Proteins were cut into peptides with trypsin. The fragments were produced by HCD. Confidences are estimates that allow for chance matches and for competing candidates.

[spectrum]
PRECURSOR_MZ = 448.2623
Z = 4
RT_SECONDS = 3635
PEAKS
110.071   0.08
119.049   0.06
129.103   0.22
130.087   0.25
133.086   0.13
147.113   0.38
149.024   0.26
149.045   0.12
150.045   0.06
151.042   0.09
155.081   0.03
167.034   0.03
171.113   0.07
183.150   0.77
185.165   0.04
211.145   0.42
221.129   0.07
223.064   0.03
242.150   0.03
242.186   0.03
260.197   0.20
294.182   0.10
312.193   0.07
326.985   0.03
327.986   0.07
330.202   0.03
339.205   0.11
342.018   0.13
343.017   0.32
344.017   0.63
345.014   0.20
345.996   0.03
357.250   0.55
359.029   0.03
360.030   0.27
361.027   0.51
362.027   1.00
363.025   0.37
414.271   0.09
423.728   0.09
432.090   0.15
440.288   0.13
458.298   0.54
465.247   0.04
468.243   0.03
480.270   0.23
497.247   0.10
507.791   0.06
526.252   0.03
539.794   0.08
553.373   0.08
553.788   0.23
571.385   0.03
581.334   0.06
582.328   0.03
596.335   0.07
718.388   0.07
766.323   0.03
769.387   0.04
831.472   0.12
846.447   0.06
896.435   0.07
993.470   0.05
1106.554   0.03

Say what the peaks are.
147.113 is y1 +K | 260.197 is y2 +I | 357.250 is y3 +P | 458.298 is y4 +T | 571.385 is y5 +L | 211.145 is b2 +IP | 581.334 is b5 +LQE | 831.472 is b7 +LH | 480.270 is b8^2 +Q | 553.788 is b9^2 +M[Oxidation] | 129.103 is y1-H2O | 130.087 is y1-NH3 | 242.186 is y2-H2O | 440.288 is y4-H2O | 553.373 is y5-H2O | 183.150 is a2 | 294.182 is internal LTP-H2O | 312.193 is internal LTP | 339.205 is internal PLQ | 468.243 is internal PLQE | 718.388 is internal PLQELH | 110.071 is imm H

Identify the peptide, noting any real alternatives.
1) IPLQELHQM[Oxidation]ILTPIK, almost certain

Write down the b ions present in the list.
b2, b5, b7, b8 and b9.

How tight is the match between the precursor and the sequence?
m/z (calc) = 448.2616; error = +1.6 ppm.

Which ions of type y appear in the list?
y1, y2, y3, y4 and y5.

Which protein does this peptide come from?
Protein Smaug homolog 1 (SAMD4A, Q9UPU9), residues 402 to 416.